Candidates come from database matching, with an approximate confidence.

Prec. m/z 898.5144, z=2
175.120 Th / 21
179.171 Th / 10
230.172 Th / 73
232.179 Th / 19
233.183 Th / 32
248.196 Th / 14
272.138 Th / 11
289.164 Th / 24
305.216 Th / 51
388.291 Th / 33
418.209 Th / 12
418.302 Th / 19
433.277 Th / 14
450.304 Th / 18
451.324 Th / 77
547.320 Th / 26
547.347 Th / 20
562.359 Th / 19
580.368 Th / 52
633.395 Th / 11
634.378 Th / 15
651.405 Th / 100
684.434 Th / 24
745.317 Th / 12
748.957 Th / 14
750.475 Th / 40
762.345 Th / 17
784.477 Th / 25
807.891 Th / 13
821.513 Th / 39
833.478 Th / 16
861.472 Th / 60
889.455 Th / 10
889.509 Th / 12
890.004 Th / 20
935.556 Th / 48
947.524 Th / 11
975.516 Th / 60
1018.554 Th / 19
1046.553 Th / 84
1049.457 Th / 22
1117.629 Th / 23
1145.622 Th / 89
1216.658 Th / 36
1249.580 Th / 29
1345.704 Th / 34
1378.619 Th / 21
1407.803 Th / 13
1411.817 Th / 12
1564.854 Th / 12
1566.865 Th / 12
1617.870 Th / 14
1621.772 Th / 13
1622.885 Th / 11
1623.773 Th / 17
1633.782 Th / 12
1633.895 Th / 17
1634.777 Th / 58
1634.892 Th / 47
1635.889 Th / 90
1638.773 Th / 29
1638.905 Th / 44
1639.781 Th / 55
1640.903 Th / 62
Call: [Acetyl]-ADAEK[TMTpro]NAVAEK[TMTpro]
Confidence in the match: high
Alternatives: -
Modifications: acetylation on the N-terminus, a TMTpro tag on K5 and a TMTpro tag on K11; Formula: C65[13C]14H132N16[15N]4O26; Monoisotopic mass: 1794.9973 Da; Precursor mass error: +9.4 ppm; Cleavages seen: 9 of 10; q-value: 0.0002; Source protein: Outer kinetochore KNL1 complex subunit ZWINT (Zwint, Q9CQU5)
Annotated peaks: cleaved tag (305.216); y1 (451.324); y2-18 (562.359); y2 (580.368); y3-18 (633.395); y3-17 (634.378); y3 (651.405); y7^2 (684.434); y8^2 (748.957); y4 (750.475); y9^2 (784.477); y5 (821.513); y10-17^2 (833.478); b5 (861.472); precursor-18^2 (889.509); precursor-17^2 (890.004); y6 (935.556); a6 (947.524); b6 (975.516); a7 (1018.554); b7 (1046.553); a8 (1117.629); b8 (1145.622); b9 (1216.658); b10 (1345.704)

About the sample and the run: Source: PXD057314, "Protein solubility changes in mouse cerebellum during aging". Sample from Mus musculus. Recorded for this sample: run type: fraction series; material: cerebellum; fraction: 42. Digestion protease: trypsin. Spectra from Orbitrap Exploris 480, fragmentation method HCD.